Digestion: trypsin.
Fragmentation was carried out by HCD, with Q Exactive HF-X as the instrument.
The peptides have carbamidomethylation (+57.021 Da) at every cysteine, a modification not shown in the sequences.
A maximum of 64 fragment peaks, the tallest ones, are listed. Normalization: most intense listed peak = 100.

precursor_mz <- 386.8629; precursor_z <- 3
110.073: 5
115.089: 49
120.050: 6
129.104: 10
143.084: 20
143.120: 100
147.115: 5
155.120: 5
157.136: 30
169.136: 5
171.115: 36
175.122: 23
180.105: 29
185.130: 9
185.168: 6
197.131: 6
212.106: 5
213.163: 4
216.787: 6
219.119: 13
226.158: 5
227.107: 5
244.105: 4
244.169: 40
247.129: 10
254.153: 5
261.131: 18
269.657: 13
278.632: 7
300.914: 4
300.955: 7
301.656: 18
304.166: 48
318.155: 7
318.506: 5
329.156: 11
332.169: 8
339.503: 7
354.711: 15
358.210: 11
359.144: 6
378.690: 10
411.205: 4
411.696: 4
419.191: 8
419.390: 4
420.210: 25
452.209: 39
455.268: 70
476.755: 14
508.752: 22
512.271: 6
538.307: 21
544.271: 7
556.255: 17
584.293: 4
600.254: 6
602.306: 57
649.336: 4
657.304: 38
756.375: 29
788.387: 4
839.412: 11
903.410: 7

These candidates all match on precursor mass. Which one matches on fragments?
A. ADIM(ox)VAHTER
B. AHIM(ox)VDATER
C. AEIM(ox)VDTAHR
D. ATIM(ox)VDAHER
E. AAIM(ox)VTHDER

Option E: AAIM(ox)VTHDER. Match counts for b and y ions: 3 for A, 4 for B, 2 for C, 3 for D and 14 for E.

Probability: 99%
Explained peaks: [(110.073, "imm(H)"), (115.089, "a2"), (143.084, "b2"), (175.122, "y1"), (278.632, "y4^2+"), (304.166, "y2"), (329.156, "y5^2+"), (332.169, "AIM(ox) internal"), (339.503, "y8^3+"), (378.690, "y6^2+"), (419.191, "y3"), (420.210, "y7-CH4SO^2+"), (452.209, "y7^2+"), (476.755, "y8-CH4SO^2+"), (508.752, "y8^2+"), (512.271, "y9-CH4SO^2+"), (544.271, "y9^2+"), (556.255, "y4"), (657.304, "y5"), (756.375, "y6"), (839.412, "y7-CH4SO"), (903.410, "y7")]